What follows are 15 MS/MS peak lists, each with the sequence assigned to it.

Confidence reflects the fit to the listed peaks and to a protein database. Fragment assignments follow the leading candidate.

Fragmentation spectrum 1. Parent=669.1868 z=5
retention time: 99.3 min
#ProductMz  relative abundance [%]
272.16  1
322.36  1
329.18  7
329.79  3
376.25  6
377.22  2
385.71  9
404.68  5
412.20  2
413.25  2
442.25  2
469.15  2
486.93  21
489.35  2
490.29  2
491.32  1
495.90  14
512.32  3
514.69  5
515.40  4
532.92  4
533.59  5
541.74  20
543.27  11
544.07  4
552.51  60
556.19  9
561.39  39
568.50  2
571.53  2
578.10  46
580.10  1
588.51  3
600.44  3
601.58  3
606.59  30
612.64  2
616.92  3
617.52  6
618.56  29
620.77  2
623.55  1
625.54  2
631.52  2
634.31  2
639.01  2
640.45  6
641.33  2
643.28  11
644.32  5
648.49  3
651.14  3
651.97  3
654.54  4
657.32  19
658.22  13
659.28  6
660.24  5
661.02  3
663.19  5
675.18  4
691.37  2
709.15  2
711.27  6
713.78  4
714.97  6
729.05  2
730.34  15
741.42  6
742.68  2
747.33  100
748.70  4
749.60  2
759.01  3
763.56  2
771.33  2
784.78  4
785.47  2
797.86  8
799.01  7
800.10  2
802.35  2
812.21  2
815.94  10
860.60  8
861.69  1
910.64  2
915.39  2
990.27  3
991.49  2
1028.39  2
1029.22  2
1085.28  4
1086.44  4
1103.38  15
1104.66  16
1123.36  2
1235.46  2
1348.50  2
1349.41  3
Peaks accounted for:
376.25 y1
377.22 y1 iso1
469.15 b3
489.35 y2
495.90 b7++
541.74 y13+++
552.51 b8++
578.10 y7++
606.59 y8++
643.28 y4
644.32 y4 iso1
747.33 y19+++
860.60 b14++
990.27 b7
1103.38 b8
Best candidate: [TMT6plex]-AAPWTSFLPPPPPMPGSGLGPGK[TMT6plex]PGLK[TMT6plex] [99%]

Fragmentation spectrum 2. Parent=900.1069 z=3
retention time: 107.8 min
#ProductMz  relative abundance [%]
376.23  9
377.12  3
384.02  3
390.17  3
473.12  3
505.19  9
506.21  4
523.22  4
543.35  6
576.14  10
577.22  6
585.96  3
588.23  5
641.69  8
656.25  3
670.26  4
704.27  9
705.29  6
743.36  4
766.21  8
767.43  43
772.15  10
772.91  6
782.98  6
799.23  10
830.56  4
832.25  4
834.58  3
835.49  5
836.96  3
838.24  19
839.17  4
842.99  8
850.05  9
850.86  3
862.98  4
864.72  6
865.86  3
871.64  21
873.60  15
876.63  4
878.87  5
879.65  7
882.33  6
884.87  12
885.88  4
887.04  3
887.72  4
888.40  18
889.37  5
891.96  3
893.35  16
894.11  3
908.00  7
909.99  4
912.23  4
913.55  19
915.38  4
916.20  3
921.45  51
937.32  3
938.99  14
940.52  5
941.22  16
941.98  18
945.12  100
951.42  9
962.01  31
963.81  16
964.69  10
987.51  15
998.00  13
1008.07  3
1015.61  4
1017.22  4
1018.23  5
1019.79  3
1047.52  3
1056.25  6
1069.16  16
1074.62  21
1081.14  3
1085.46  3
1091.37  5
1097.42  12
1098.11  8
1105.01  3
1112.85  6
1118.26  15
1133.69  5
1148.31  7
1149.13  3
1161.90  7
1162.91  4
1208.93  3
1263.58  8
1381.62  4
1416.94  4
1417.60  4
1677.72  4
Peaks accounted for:
576.14 y10++
588.23 y5
704.27 b4
772.15 y7
873.60 y8
913.55 b13++
963.81 b14++
998.00 y17++
1015.61 b7
1263.58 y11
Best candidate: [TMT6plex]-FIDVPTLC[Carbamidomethyl]EMLNYTPSPSNDR [90%]

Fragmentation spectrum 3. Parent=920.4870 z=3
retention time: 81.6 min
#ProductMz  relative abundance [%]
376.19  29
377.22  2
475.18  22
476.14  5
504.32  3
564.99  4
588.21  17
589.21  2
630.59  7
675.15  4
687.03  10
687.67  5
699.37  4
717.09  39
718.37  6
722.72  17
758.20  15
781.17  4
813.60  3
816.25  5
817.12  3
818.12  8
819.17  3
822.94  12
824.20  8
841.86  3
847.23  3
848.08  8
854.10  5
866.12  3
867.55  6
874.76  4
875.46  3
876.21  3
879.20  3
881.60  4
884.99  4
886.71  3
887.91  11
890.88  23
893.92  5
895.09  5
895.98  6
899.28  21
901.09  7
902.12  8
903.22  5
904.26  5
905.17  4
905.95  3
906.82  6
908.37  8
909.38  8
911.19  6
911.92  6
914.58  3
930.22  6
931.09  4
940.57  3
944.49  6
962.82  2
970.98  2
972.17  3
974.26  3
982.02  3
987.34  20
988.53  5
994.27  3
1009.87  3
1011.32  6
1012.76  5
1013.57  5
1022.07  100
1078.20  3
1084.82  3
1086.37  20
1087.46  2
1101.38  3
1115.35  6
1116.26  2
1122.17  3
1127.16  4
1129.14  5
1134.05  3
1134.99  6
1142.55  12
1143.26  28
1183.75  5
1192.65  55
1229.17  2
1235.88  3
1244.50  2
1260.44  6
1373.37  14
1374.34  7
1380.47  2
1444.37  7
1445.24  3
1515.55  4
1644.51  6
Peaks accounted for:
376.19 y1
377.22 y1 iso1
475.18 y2
476.14 y2 iso1
588.21 y3
589.21 y3 iso1
687.03 b10++
717.09 y4
722.72 b11++
758.20 b12++
818.12 b5
819.17 b5 iso1
822.94 b13++
902.12 b6-NH3
903.22 b6-NH3 iso1
930.22 y6
931.09 y6 iso1
987.34 y7
988.53 y7 iso1
1022.07 b17++
1086.37 b18++
1115.35 y8
1116.26 y8 iso1
1143.26 b19++
1192.65 b20++
1244.50 y9
1260.44 b9
1373.37 b10
1374.34 b10 iso1
1444.37 b11
1445.24 b11 iso1
1515.55 b12
1644.51 b13
Best candidate: [TMT6plex]-NEC[Carbamidomethyl]GQTPLMIAAEQGNVEIVK[TMT6plex] [99%]

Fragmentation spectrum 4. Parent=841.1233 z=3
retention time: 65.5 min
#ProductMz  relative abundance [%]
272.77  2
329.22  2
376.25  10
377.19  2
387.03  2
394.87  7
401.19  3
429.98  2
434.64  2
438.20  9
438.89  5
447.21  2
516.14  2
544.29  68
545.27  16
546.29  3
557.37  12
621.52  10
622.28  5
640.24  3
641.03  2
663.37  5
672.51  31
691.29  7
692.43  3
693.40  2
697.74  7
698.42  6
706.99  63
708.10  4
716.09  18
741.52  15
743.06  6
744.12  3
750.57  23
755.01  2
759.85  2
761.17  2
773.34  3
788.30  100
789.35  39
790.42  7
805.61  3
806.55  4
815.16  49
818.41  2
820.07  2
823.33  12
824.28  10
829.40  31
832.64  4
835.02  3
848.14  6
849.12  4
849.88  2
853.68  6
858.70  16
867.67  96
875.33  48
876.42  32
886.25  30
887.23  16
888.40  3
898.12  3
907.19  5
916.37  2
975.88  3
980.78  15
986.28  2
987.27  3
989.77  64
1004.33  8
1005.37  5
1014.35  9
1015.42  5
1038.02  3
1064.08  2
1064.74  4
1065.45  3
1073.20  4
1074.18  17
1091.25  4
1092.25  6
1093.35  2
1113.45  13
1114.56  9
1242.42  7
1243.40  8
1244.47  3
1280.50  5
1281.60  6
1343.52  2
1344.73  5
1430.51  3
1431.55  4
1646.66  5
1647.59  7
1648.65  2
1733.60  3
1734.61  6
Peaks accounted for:
329.22 b1
376.25 y1
377.19 y1 iso1
438.20 y6++
447.21 y2
544.29 y3
545.27 y3 iso1
557.37 b9++
621.52 b10++
640.24 y10++
672.51 b11++
691.29 y4
692.43 y4 iso1
706.99 b12-H2O++
716.09 b12++
750.57 b13-H2O++
773.34 b6
788.30 y5
789.35 y5 iso1
815.16 b14-H2O++
818.41 y13++
867.67 b15++
875.33 y6
876.42 y6 iso1
886.25 b7
887.23 b7 iso1
989.77 y16++ or b17++
1004.33 y7
1005.37 y7 iso1
1014.35 b8
1015.42 b8 iso1
1113.45 b9
1114.56 b9 iso1
1343.52 b11
1430.51 b12
1646.66 b14
1647.59 b14 iso1
Best candidate: [TMT6plex]-VTGGQTIQVETSSESPFPAK[TMT6plex] [99%]

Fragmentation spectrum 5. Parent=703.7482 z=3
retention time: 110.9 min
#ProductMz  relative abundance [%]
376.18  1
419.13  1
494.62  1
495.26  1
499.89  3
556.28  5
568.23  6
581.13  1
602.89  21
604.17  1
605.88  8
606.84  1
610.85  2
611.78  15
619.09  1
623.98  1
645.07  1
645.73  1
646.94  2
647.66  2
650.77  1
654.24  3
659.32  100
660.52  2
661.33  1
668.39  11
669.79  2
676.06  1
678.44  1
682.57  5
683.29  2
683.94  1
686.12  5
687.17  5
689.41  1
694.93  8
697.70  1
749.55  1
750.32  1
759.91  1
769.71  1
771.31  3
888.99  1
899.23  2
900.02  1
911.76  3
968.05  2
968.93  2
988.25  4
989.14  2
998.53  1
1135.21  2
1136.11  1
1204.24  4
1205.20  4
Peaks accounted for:
605.88 b9++
668.39 b4-H2O
686.12 b4
771.31 y6
899.23 y7
968.05 b15++
Best candidate: [TMT6plex]-VEDILQALVQC[Carbamidomethyl]PILLR [90%]

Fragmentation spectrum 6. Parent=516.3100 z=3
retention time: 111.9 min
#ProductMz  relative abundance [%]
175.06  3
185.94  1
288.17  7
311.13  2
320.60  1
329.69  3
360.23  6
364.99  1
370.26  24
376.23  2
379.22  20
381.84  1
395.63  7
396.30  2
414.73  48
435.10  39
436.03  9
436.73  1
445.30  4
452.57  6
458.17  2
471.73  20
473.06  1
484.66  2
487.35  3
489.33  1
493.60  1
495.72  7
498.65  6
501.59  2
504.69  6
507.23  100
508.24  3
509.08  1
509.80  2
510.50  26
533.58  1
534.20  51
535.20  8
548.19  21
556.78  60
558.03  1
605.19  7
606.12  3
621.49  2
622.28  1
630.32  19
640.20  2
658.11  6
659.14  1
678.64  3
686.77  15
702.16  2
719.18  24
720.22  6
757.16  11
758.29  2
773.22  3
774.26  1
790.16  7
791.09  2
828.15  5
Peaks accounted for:
175.06 y1
288.17 y2
360.23 y6++
379.22 b5++
395.63 y7++
414.73 b6++
435.10 y3
436.03 y3 iso1
445.30 y8++
471.73 b7++
495.72 y9++
507.23 b8++
510.50 parent-H2O+++
534.20 y4
535.20 y4 iso1
548.19 b9-H2O++ or b9-NH3++
556.78 b9++
605.19 y5
606.12 y5 iso1
630.32 b10++
640.20 b4-H2O
658.11 b4
659.14 b4 iso1
686.77 b11++
719.18 y6
720.22 y6 iso1
757.16 b5
758.29 b5 iso1
790.16 y7
791.09 y7 iso1
828.15 b6
Best candidate: [TMT6plex]-DIVTVANAVFLR [99%]

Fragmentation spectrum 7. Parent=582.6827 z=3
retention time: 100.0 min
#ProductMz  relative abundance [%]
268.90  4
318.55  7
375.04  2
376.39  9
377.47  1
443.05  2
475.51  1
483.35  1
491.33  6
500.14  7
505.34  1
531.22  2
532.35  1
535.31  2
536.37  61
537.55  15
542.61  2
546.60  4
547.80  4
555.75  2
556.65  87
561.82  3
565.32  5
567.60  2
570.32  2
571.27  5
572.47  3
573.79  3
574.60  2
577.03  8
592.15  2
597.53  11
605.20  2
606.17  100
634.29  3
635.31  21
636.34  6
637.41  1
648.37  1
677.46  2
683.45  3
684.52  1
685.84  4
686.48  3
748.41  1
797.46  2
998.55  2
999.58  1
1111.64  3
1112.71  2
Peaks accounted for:
376.39 y1
377.47 y1 iso1
536.37 y2
537.55 y2 iso1
556.65 b8++
570.32 b3
606.17 b9++
635.31 y3
683.45 b4
684.52 b4 iso1
685.84 b10++
797.46 b5
998.55 b7
999.58 b7 iso1
1111.64 b8
1112.71 b8 iso1
Best candidate: [TMT6plex]-NILINSNLVC[Carbamidomethyl]K[TMT6plex] [99%]

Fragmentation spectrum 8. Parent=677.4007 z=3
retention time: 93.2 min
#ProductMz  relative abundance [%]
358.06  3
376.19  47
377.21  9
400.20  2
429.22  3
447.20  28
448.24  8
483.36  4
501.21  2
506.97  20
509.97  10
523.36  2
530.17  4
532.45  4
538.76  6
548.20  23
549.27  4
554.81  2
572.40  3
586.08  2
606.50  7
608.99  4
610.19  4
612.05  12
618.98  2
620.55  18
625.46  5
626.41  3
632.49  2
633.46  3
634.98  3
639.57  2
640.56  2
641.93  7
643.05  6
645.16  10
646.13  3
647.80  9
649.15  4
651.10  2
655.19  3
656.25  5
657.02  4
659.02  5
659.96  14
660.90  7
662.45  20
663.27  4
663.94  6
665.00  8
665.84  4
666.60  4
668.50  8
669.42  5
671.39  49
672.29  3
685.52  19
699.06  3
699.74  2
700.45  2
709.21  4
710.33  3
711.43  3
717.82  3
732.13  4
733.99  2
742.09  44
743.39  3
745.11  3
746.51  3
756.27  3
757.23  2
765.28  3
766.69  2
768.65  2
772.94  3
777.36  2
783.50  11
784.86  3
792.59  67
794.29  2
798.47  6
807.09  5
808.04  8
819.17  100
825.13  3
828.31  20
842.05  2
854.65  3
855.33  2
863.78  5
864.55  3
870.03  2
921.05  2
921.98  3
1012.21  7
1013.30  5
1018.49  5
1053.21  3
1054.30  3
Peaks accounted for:
376.19 y1
377.21 y1 iso1
447.20 y2
448.24 y2 iso1
506.97 b7++
509.97 y7++
548.20 y3
549.27 y3 iso1
612.05 b9++
671.39 parent-H2O+++
685.52 b10++
742.09 b11++
783.50 b12-H2O++
792.59 b12++
819.17 b13-H2O++
828.31 b13++
1018.49 y7
Best candidate: [TMT6plex]-LC[Carbamidomethyl]PGQNLPLFLTAK[TMT6plex] [99%]

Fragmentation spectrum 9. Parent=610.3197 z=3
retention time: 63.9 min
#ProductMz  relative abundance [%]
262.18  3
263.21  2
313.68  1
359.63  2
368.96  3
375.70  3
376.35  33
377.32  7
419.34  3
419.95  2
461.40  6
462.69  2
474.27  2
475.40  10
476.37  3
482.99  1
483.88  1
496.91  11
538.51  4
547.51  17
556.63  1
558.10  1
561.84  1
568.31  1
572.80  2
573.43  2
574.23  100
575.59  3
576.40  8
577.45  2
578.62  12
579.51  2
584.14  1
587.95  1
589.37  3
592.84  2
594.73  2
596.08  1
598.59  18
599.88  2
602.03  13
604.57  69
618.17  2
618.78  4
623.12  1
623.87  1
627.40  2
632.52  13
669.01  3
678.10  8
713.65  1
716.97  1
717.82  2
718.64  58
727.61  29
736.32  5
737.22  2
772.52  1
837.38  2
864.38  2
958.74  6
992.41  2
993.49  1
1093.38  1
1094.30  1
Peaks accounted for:
368.96 y4++
376.35 y1
377.32 y1 iso1
419.34 y5++
461.40 b7++
475.40 y2
476.37 y2 iso1
496.91 b8++
547.51 b9++
576.40 y3
577.45 y3 iso1
604.57 parent-H2O+++
627.40 b10++
669.01 b11-H2O++
678.10 b11++
718.64 b12-H2O++
727.61 b12++ or y11-H2O++
837.38 y5
864.38 b6
992.41 b8
993.49 b8 iso1
Best candidate: [TMT6plex]-GAQC[Carbamidomethyl]AFGATC[Carbamidomethyl]TVK[TMT6plex] [99%]

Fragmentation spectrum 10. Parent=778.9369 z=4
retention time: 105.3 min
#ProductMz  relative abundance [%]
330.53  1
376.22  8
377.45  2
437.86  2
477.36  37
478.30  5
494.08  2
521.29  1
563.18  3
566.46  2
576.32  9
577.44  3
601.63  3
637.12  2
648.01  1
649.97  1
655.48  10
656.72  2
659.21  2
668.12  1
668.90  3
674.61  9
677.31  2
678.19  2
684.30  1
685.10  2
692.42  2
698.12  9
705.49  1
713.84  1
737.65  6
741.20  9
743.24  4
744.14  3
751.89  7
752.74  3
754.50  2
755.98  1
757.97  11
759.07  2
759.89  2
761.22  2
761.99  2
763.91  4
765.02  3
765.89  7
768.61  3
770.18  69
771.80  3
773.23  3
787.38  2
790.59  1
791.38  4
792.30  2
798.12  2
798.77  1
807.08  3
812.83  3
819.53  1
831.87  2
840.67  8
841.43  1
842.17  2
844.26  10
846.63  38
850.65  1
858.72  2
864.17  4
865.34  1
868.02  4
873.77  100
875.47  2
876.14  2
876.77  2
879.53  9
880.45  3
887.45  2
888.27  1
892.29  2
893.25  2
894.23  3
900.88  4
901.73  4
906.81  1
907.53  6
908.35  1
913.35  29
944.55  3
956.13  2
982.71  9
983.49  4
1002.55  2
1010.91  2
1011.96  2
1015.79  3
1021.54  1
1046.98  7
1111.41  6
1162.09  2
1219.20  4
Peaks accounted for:
376.22 y1
477.36 y2
478.30 y2 iso1
576.32 y3
577.44 y3 iso1
677.31 y4
770.18 y12++
791.38 y5
792.30 y5 iso1
844.26 b11++
875.47 y6-NH3
982.71 b13++
Best candidate: [TMT6plex]-K[TMT6plex]NQMQIASTLLNYGAETNTVTK[TMT6plex] [99%]

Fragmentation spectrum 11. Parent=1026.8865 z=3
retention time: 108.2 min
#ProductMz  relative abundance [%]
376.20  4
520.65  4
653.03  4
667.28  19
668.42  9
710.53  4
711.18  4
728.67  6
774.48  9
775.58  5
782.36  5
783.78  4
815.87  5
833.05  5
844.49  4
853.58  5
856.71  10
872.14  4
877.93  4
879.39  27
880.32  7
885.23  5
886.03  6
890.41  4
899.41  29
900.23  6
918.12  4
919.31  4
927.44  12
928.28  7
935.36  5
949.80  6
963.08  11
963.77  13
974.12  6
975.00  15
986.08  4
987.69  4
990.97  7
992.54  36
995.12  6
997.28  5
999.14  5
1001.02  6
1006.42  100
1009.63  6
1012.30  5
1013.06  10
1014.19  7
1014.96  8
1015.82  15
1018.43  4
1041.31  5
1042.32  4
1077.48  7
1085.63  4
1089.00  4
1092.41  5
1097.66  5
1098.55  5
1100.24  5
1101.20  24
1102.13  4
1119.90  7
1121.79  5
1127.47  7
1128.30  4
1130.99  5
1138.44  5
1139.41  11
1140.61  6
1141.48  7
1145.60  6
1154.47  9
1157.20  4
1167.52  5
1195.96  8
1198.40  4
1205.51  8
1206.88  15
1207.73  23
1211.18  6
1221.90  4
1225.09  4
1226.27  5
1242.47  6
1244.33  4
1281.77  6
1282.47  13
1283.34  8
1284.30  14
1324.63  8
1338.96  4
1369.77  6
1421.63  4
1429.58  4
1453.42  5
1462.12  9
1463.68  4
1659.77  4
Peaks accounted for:
376.20 y1
667.28 y4
668.42 y4 iso1
774.48 y13++
782.36 y5
879.39 y6
880.32 y6 iso1
927.44 b9 or b19++
963.08 b20++
1097.66 b11
1154.47 y8
1195.96 y23-NH3++ or y23-H2O++
1206.88 b24++
1281.77 b13
1282.47 y10
1283.34 y10 iso1
1659.77 b17
Best candidate: [TMT6plex]-LGALSGAGALGLASYGAHGAQFPDAYGK[TMT6plex] [99%]

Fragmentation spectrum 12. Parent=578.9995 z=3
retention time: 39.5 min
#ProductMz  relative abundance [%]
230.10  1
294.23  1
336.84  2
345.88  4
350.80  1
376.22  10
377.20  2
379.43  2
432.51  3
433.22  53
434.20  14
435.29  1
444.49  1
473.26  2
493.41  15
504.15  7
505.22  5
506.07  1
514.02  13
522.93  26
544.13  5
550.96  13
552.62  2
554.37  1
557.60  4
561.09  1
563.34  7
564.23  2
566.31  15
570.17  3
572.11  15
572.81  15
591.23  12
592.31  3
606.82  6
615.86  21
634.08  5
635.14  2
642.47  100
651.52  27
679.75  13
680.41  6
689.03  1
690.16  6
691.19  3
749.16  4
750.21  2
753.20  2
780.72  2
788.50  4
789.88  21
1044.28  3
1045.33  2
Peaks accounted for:
345.88 y5++
376.22 y1
377.20 y1 iso1
433.22 y2
434.20 y2 iso1
504.15 y3
514.02 b8-H2O++
522.93 b8++
563.34 b9-H2O++
572.11 b9++
591.23 y4
592.31 y4 iso1
606.82 b10-H2O++
642.47 b11-H2O++
651.52 b11++
679.75 b12++
690.16 y5
691.19 y5 iso1
1044.28 b8
1045.33 b8 iso1
Best candidate: [TMT6plex]-TGVNENTVVSAGK[TMT6plex] via the M+1 peak [90%]

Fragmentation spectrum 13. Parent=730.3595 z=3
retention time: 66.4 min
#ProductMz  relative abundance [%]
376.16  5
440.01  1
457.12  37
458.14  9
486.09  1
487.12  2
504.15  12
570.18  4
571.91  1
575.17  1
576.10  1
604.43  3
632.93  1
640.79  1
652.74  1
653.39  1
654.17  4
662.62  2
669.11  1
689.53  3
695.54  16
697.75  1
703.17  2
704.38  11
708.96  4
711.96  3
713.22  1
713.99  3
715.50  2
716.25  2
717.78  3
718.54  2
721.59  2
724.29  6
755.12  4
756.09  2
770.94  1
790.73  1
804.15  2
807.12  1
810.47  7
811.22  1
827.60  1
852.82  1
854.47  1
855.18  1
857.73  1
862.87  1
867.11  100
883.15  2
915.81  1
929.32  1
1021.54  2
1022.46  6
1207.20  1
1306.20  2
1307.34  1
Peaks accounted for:
457.12 y4
458.14 y4 iso1
570.18 y5
654.17 b10++
708.96 b11-H2O++
717.78 b11++
724.29 parent-H2O+++
755.12 y7
756.09 y7 iso1
810.47 b13++
867.11 b14++
1022.46 b17++
Best candidate: [TMT6plex]-VSMEQC[Carbamidomethyl]GGEVQGQIPGRQ [90%]

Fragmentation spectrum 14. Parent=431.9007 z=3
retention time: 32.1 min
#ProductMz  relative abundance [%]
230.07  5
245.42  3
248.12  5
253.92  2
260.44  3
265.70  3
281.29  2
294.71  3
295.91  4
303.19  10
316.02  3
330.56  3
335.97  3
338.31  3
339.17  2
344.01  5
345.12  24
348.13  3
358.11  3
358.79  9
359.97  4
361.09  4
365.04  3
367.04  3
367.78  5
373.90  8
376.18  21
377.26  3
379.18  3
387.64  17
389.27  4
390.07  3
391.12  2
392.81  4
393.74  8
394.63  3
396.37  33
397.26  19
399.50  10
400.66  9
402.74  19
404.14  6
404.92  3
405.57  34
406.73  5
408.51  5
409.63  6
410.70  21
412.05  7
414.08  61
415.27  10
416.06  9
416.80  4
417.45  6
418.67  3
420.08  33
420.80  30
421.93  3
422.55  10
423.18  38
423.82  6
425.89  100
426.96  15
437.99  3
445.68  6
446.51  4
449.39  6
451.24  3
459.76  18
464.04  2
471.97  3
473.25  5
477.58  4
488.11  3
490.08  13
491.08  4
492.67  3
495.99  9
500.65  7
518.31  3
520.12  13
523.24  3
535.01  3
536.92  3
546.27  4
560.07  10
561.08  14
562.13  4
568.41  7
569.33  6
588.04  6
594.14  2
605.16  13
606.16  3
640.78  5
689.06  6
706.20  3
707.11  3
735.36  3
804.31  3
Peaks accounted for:
303.19 y3++
345.12 b4++
376.18 y1
377.26 y1 iso1
393.74 b5-H2O++
402.74 b5++
414.08 b2-H2O
415.27 b2-H2O iso1
425.89 parent-H2O+++
459.76 b6++
490.08 y2
491.08 y2 iso1
561.08 b3
562.13 b3 iso1
605.16 y3
606.16 y3 iso1
804.31 b5
Best candidate: [TMT6plex]-MAEQDNK[TMT6plex] [90%]

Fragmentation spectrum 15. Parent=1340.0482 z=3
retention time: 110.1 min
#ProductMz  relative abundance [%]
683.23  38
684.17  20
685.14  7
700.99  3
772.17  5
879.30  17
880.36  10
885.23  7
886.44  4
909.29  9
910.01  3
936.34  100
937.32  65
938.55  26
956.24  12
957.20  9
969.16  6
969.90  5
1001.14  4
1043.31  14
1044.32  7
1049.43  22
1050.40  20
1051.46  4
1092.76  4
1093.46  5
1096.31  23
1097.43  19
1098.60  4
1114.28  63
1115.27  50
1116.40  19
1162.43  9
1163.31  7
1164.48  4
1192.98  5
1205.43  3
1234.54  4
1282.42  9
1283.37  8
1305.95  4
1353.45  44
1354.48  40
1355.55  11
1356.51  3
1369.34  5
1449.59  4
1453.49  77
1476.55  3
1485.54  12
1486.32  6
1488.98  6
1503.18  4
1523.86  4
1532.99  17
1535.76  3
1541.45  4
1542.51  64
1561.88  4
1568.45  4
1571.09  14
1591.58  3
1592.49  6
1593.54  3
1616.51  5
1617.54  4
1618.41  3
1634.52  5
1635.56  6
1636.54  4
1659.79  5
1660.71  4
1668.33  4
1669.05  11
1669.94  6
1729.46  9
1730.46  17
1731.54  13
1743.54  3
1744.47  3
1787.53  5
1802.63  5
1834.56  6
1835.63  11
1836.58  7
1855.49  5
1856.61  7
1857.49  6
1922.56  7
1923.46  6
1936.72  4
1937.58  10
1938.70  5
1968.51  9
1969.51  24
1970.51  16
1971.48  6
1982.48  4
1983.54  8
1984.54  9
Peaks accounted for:
683.23 y6
684.17 y6 iso1
772.17 b5
879.30 y8
880.36 y8 iso1
885.23 b6
936.34 y9
937.32 y9 iso1
956.24 b7
957.20 b7 iso1
1043.31 b8
1044.32 b8 iso1
1049.43 y10
1096.31 b9-H2O
1097.43 b9-H2O iso1
1114.28 b9
1115.27 b9 iso1
1162.43 y11
1163.31 y11 iso1
1282.42 b11
1283.37 b11 iso1
1353.45 b12
1354.48 b12 iso1
1485.54 b27++
1668.33 b31++
Best candidate: [TMT6plex]-EVQDALASAPAAPALTVSC[Carbamidomethyl]PTFGDWALLGPVPGLQLR [90%]

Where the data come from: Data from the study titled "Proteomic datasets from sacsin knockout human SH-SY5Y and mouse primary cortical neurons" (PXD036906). The biological source of the sample is Mus musculus. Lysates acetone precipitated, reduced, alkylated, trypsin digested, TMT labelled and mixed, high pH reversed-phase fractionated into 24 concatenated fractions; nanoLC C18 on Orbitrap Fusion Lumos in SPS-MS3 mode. Protease used: trypsin. The fragmentation method was CID. Fragment tolerance: 0.5 m/z.